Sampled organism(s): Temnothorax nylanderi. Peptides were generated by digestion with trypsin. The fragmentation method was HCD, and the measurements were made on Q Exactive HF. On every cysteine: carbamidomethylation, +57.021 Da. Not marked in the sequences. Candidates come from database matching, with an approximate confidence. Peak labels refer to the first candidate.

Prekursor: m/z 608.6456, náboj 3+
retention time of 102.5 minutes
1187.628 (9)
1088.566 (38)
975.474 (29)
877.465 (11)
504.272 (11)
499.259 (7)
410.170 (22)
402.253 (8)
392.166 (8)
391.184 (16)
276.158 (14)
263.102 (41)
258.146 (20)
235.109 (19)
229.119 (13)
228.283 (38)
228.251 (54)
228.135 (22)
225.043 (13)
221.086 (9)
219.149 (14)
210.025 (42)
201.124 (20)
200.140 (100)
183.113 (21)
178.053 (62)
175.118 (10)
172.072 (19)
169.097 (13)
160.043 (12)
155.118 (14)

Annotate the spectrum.
- 276.158: y2
- 391.184: y3
- 504.272: y4
- 975.474: y8
- 1088.566: y9
- 1187.628: y10
- 228.135: b2
- 258.146: y2-H2O
- 200.140: a2
- 410.170: int. FDF

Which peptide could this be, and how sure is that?
NLFDFVLNDNKLDEK
Conf.: 99%

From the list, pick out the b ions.
b2.

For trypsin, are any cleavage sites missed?
n = 1; after K11.